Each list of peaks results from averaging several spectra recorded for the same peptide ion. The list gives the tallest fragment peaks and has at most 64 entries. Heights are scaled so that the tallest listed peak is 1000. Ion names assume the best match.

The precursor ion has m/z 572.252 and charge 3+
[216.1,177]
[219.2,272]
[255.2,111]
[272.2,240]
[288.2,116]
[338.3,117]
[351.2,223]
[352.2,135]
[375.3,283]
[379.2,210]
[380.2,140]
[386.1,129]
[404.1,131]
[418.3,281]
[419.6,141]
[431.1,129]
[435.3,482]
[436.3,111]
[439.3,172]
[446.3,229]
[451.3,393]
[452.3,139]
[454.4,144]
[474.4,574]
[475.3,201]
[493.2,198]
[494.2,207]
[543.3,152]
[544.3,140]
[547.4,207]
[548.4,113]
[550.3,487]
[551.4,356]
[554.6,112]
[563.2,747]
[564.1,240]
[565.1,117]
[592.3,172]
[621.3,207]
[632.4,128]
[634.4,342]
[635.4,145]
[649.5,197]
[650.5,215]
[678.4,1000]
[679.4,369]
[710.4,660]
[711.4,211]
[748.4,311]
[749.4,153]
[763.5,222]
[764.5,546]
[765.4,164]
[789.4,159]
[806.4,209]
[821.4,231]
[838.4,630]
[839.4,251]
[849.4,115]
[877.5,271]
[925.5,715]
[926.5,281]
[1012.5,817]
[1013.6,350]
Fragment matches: y2 +PR at 272.2, y3 +Y at 435.3, y4 +D at 550.3, y5 +A at 621.3, y6 +G at 678.4, y7 +C(+57.02) at 838.4, y7++ at 419.6, b3 +RAF at 375.3, b4 +V at 474.4, b5 +C(+57.02) at 634.4, b6 +N at 748.4, b7 +E at 877.5, b7++ at 439.3, y2-NH3 at 255.2, y3-NH3 at 418.3, y3 iso1 at 436.3, b4 iso1 at 475.3, b5 iso1 at 635.4, y6 iso1 at 679.4, b6 iso1 at 749.4, y7 iso1 at 839.4
First choice: RAFVC(+57.02)NEC(+57.02)GADYPR
Confidence: 0.99
Matched intensity: 39% | Bond coverage: 10 of 13 | Species: Escherichia coli | Stretches of unproven order: R1-F3, P13-R14

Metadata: Species sampled: Escherichia coli. The data were collected using HCD fragmentation. The fragment scans are low resolution (about ±0.5 m/z).